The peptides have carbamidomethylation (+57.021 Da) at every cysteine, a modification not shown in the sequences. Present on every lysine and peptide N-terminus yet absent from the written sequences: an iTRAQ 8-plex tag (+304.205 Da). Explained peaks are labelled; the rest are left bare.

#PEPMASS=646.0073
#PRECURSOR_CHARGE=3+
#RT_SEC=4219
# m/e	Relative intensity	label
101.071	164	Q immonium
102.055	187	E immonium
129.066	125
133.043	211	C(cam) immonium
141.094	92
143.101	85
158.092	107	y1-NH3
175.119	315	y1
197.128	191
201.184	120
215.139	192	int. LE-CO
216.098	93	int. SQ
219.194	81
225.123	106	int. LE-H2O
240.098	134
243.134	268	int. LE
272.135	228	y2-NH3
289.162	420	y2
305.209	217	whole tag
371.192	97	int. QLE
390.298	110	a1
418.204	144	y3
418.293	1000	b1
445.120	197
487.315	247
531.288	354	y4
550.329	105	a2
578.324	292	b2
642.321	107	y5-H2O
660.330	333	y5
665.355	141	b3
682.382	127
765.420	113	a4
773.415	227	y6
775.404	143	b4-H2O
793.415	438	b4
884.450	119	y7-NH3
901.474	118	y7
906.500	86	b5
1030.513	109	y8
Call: LCSQLEQLELENR (99%)
Calculated monoisotopic mass: 1935.0038 Da | Error: -1.9 ppm | Matched intensity: 82% | Cleavages seen: 12 of 12 | Measured neutral mass: 1935.000 Da | Residues whose order the peaks leave open: none

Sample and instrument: This sample is of Rattus rattus origin. The sample: material: INS-1E insulinoma cells; strain: INS-1E. Protein digestion was performed with trypsin. Note that the data were acquired on LTQ Orbitrap Velos with HCD fragmentation.